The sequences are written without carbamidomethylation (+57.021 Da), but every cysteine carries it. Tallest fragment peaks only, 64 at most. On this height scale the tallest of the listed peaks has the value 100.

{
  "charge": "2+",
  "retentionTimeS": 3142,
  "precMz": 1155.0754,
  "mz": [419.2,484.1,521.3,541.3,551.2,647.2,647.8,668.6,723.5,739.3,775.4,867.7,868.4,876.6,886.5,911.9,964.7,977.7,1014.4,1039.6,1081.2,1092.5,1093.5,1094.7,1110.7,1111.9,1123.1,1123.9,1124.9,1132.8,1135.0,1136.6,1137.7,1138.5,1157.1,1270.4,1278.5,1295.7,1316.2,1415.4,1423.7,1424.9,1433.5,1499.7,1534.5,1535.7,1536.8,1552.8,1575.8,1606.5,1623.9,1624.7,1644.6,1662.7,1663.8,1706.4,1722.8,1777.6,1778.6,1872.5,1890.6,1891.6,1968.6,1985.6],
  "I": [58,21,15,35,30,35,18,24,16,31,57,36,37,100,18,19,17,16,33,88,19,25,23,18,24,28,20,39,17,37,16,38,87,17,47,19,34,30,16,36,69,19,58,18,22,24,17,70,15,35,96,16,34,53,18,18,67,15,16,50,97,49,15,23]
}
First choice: ESLASVVAEQQQYTQDIIMR (very high, 99%)
Modified residues: none
Formula: C98H161N27O35S
Precursor mass error: -0.3 ppm
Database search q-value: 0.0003
From protein: Uncharacterized protein (Tb10.61.3130, Q388M0)
Residues: 30-49
Observed mass: 2308.136 Da
Order not shown by the fragments: E1-S5, I18-R20
Peak labels: y3 +IMR (419.2), y5 +DI (647.2), y6 +Q (775.4), y7 +T (876.6), y8 +Y (1039.6), y10 +QQ (1295.7), y11 +Q (1423.7), y12 +E (1552.8), y13 +A (1623.9), y14 +V (1722.8), y15 2+ +V (911.9), b9 (886.5), b10 +Q (1014.4), b12 +QQ (1270.4), b13 +Y (1433.5), b15 +TQ (1662.7), b16 +D (1777.6), y12-NH3 (1535.7), b8-H2O (739.3), b9-H2O (868.4), y11 iso1 (1424.9), y12-NH3 iso1 (1536.8), y13 iso1 (1624.7), b15 iso1 (1663.8), b16 iso1 (1778.6)

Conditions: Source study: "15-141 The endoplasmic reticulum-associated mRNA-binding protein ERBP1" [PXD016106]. The biological material was derived from Trypanosoma brucei. Tandem affinity purification of TAP-ERBP1 (IgG sepharose, TEV cleavage, calmodulin column, EGTA elution) from bloodstream-form T. brucei; co-purifying proteins analysed by LC-MS on an LTQ Orbitrap; label-free quantification. The sample: material: bloodstream-form cells, affinity-purified protein complexes; extract: tandem affinity purification eluate. Digestion was done with trypsin. Which instrument and fragmentation? LTQ Orbitrap and CID. Fragment masses are of low resolution, good to about 0.5 m/z.